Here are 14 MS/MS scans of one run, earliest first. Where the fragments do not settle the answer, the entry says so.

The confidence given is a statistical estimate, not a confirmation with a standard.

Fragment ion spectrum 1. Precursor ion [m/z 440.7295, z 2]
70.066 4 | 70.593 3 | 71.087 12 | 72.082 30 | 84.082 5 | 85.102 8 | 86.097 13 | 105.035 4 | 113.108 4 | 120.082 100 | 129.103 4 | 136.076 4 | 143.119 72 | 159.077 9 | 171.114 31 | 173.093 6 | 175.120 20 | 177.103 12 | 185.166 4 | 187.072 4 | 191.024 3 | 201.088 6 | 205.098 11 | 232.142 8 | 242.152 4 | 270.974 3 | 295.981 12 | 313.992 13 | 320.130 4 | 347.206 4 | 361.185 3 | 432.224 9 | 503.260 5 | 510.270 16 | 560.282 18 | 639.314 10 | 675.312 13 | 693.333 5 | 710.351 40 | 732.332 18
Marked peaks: y1 = 175.120, y3 = 347.206, y4 = 510.270, y5 = 639.314, y6 = 710.351, b2 = 171.114, b3 = 242.152, a2 = 143.119, precursor-NH3++ = 432.224, TA internal = 173.093, AE internal = 201.088, imm. V = 72.082, imm. Y = 136.076
Putative peptide: AVAEYTAR
Estimated confidence: very likely
Lower-ranked matches: none found
PTMs: none | Calculated mass: 879.4450 Da | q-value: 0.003 | Measured neutral mass: 879.444 Da
Probably co-isolated: FGDGAAEGR [z=2] - b2 = 205.098, y2 = 232.142, y3 = 361.185, y5 = 503.260, y6 = 560.282, y7 = 675.312, y8 = 732.332

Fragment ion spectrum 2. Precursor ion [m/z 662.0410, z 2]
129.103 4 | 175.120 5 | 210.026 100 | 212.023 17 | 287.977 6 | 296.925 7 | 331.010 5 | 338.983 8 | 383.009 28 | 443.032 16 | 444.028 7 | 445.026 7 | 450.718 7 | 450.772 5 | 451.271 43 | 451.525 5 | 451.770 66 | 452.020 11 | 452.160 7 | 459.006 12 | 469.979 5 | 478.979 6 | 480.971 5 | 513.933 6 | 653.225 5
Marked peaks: nothing assigned
Putative peptide: no confident match
Measured neutral mass: 1322.067 Da

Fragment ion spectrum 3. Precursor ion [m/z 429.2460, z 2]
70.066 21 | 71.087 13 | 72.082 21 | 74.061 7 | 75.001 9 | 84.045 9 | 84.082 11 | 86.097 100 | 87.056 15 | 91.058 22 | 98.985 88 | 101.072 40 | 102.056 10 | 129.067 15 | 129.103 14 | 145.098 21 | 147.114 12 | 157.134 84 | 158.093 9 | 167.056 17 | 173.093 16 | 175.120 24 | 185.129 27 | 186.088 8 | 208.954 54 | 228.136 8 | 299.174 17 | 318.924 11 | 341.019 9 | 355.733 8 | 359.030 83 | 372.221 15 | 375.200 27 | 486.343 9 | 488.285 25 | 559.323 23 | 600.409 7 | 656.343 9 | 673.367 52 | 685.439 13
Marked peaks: y1 = 175.120, y3 = 375.200, y4 = 488.285, y5 = 559.323, y6 = 673.367, b2 = 185.129, b3 = 299.174, y1-NH3 = 158.093, y6-NH3 = 656.343, a2 = 157.134, NA internal = 186.088, LN internal = 228.136, imm. E-H2O = 84.045, imm. L/I = 86.097, imm. N = 87.056, imm. E = 102.056
Putative peptide: ALNAIAER
Estimated confidence: very likely
Lower-ranked matches: none found
PTMs: none | Calculated mass: 856.4767 Da | Measured neutral mass: 856.477 Da

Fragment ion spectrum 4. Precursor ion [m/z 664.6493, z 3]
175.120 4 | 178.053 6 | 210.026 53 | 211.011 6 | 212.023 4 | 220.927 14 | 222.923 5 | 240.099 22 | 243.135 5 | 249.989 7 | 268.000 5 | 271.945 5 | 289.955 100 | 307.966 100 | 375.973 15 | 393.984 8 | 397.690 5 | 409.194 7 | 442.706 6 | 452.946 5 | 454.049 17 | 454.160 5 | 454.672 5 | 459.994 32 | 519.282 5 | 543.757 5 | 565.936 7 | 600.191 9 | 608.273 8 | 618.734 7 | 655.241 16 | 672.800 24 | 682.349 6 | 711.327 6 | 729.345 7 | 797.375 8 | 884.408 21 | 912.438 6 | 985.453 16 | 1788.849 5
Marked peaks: nothing assigned
Putative peptide: none found
Measured neutral mass: 1990.926 Da

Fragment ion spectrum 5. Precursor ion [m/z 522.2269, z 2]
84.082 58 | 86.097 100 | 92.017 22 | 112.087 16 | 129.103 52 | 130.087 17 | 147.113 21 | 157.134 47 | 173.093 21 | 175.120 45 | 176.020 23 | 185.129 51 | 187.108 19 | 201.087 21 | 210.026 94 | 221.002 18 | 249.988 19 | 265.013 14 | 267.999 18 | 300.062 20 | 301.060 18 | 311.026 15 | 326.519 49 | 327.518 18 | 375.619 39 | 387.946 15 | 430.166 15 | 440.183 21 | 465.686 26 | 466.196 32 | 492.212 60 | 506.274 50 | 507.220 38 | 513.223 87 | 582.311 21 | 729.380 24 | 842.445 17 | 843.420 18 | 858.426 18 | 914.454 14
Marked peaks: nothing assigned
Putative peptide: none found
Measured neutral mass: 1042.439 Da

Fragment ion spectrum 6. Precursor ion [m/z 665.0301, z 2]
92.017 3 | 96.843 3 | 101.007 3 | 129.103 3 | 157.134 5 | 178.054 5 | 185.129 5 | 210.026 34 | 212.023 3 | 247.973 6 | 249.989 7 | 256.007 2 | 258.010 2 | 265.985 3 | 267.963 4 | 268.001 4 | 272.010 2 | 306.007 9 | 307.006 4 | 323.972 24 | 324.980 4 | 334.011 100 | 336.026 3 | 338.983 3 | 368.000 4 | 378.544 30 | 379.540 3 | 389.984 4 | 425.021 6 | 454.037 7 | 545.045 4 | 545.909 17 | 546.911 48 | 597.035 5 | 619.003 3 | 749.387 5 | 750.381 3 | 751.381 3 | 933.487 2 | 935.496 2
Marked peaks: nothing assigned
Putative peptide: unassigned
Measured neutral mass: 1328.046 Da

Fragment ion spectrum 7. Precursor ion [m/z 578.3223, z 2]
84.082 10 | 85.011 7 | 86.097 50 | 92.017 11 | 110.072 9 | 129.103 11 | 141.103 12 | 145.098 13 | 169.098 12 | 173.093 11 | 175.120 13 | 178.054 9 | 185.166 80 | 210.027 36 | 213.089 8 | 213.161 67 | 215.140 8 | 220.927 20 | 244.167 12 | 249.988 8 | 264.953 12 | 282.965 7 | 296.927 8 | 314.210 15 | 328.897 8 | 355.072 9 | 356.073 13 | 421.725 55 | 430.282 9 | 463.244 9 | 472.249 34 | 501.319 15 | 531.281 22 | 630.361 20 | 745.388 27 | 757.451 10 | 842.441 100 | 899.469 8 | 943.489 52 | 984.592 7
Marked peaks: y1 = 175.120, y4 = 430.282, y5 = 501.319, y6 = 630.361, y7 = 745.388, y8 = 842.441, y8++ = 421.725, y9 = 943.489, y9++ = 472.249, b2 = 213.161, b3 = 314.210, y9-H2O++ = 463.244, a2 = 185.166, PD internal = 213.089, IT internal = 215.140, imm. L/I = 86.097
Putative peptide: VITPDEAALAR
Estimated confidence: toss-up
Lower-ranked matches: IVTPDEAALAR [toss-up]
Another sequence also explains some of the peaks.
Measured neutral mass: 1154.630 Da

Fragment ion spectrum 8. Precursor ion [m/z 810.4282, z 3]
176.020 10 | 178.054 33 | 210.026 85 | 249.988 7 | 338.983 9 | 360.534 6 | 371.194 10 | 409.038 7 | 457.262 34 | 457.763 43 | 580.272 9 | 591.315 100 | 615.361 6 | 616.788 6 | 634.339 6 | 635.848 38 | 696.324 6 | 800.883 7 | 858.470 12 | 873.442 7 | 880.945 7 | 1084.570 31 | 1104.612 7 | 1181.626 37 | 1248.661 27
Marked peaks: y5 = 591.315, y8 = 858.470, y10 = 1084.570, y11 = 1181.626, y17++ = 880.945, b3 = 371.194, b12 = 1248.661, PPAEGQ internal = 580.272
Putative peptide: LEQLGKPPAEGQPPEPAVVTSER
Estimated confidence: very likely
Lower-ranked matches: none found
PTMs: none | Calculated mass: 2428.2598 Da | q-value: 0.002 | Measured neutral mass: 2428.263 Da

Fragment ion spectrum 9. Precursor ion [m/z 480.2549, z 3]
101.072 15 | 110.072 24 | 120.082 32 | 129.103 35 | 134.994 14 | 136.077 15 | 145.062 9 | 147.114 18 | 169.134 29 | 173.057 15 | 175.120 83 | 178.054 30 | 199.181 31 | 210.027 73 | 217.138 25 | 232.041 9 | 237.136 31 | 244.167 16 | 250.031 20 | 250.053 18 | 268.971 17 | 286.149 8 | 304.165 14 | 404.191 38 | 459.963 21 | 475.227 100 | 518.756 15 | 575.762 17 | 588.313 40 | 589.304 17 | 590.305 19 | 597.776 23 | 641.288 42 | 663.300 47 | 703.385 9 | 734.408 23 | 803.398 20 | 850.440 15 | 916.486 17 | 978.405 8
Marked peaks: nothing assigned
Putative peptide: no confident match
Measured neutral mass: 1437.743 Da
Part of the spectrum fits: DGLVHISQLANDR [z=3] - b2 = 173.057, y1 = 175.120, y3 = 404.191, y4 = 475.227, y5 = 588.313, y7 = 803.398, b8 = 850.440, y8 = 916.486

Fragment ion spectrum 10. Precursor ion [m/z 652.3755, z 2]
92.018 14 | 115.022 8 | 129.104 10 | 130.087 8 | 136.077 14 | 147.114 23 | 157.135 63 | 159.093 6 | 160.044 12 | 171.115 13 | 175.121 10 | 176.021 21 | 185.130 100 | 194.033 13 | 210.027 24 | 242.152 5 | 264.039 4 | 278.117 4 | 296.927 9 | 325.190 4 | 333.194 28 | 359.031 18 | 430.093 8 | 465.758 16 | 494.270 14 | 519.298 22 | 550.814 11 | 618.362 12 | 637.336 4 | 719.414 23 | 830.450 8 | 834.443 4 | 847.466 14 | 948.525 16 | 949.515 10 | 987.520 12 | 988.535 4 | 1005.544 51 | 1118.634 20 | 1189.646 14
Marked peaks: nothing assigned
Putative peptide: no reliable match
Measured neutral mass: 1302.736 Da

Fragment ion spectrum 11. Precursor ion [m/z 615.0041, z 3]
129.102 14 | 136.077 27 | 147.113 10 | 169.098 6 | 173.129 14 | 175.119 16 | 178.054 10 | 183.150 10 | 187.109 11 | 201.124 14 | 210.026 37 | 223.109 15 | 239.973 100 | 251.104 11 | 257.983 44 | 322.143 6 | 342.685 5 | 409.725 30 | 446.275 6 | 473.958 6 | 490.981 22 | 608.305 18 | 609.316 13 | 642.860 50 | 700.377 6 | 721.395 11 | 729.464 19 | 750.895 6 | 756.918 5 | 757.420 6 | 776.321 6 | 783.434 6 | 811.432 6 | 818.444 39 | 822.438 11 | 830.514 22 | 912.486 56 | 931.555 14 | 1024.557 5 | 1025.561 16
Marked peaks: y1 = 147.113, y6 = 608.305, y7 = 721.395, y8 = 818.444, y8++ = 409.725, b7 = 783.434, b8 = 912.486, b9 = 1025.561, y1-H2O = 129.102, a2 = 187.109, imm. Y = 136.077
Putative peptide: DVTRPTLEIPLGSGPYK
Estimated confidence: very likely
Lower-ranked matches: none found
PTMs: none | Calculated mass: 1841.9887 Da | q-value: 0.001 | Measured neutral mass: 1841.990 Da
Probably co-isolated: ADLTTLGIAVTR [z=2] - y1 = 175.119, y4 = 446.275, y7 = 729.464, y8 = 830.514, y9 = 931.555

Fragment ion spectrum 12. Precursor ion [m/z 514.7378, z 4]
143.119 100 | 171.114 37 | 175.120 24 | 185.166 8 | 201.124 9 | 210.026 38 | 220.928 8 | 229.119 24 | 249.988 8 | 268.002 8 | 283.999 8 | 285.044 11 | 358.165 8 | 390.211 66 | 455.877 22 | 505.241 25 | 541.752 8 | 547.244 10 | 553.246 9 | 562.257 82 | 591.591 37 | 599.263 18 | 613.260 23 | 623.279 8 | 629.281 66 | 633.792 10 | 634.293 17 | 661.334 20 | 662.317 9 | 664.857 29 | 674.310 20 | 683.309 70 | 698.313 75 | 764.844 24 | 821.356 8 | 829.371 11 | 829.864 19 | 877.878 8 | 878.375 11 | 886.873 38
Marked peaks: nothing assigned
Putative peptide: not identified
Measured neutral mass: 2054.922 Da

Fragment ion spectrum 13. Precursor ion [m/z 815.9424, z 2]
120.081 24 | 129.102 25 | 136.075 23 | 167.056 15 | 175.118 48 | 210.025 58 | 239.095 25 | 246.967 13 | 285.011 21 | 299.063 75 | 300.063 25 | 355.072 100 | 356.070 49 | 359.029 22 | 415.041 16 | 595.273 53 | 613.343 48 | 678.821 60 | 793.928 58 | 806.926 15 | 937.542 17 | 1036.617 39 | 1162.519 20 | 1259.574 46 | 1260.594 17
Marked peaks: nothing assigned
Putative peptide: no peptide assigned
Measured neutral mass: 1629.870 Da

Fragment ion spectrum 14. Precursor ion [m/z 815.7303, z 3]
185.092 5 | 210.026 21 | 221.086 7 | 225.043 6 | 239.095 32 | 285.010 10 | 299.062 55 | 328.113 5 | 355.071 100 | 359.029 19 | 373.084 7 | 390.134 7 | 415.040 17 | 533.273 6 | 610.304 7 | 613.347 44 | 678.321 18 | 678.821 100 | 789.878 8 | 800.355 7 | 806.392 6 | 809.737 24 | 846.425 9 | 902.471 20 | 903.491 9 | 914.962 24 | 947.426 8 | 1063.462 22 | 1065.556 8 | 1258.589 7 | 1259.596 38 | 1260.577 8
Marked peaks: nothing assigned
Putative peptide: unassigned
Measured neutral mass: 2444.169 Da

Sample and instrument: The peptides come from proteins digested with trypsin. For these measurements the instrument was Q Exactive.